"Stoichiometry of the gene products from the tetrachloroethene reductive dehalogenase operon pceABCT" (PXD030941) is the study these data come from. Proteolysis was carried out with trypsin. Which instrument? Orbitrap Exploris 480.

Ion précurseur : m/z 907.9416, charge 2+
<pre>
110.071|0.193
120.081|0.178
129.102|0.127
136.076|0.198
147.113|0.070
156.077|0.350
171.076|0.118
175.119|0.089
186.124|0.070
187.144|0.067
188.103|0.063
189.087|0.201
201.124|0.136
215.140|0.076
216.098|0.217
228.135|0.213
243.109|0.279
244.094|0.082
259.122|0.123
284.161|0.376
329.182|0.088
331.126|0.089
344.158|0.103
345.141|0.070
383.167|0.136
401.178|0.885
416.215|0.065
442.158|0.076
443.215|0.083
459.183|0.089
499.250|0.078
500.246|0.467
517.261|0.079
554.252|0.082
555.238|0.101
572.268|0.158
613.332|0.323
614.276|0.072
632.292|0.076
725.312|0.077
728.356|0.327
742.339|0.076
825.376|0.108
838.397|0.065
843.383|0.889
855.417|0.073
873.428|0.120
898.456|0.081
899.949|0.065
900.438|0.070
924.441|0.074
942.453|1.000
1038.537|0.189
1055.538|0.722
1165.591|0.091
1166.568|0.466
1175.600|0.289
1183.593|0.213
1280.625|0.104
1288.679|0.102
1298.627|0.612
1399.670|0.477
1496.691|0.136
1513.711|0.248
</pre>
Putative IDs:
1) STINTDQLVDDLVGTSH: 0.99
Modifications: none; Formula: C75H123N21O31; Precursor error: -0.4 ppm; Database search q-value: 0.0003; Neutral mass: 1813.869 Da; Stretches of unproven order: S1-T2
Interpreted peaks:
| m/z | ion |
|---|---|
| 942.45 | y9 |
| 843.38 | y8 |
| 401.18 | y4 |
| 1055.54 | y10 |
| 1298.63 | y12 |
| 1399.67 | y13 |
| 500.25 | y5 |
| 1166.57 | y11-NH3 |
| 284.16 | b3-H2O |
| 156.08 | y1 |
| 728.36 | y7 |
| 613.33 | y6 |
| 243.11 | y2 |
| 1513.71 | y14 |
| 216.10 | internal-NT |
| 228.14 | internal-IN |
| 1183.59 | y11 |
| 189.09 | b2 |
| 110.07 | imm. H |
| 383.17 | y4-H2O |
| 1496.69 | y14-NH3 |
| 873.43 | b8 |
| 171.08 | b2-H2O |
| 825.38 | y8-H2O |
| 1280.63 | y12-H2O |
| 344.16 | y3 |
| 1165.59 | y11-H2O |
| 459.18 | internal-NTDQ |
| 331.13 | internal-NTD |
| 329.18 | internal-TIN |
| 443.22 | internal-LVDD |
| 244.09 | internal-DQ |
| 517.26 | b5 |
| 499.25 | b5-H2O |
| 632.29 | b6 |
| 215.14 | internal-TI |
| 742.34 | b7-H2O |
| 924.44 | y9-H2O |
| 855.42 | b8-H2O |
| 614.28 | b6-H2O |
| 345.14 | internal-TDQ |
| 187.14 | internal-TI-CO |
| 416.22 | b4 |
| 188.10 | internal-NT-CO |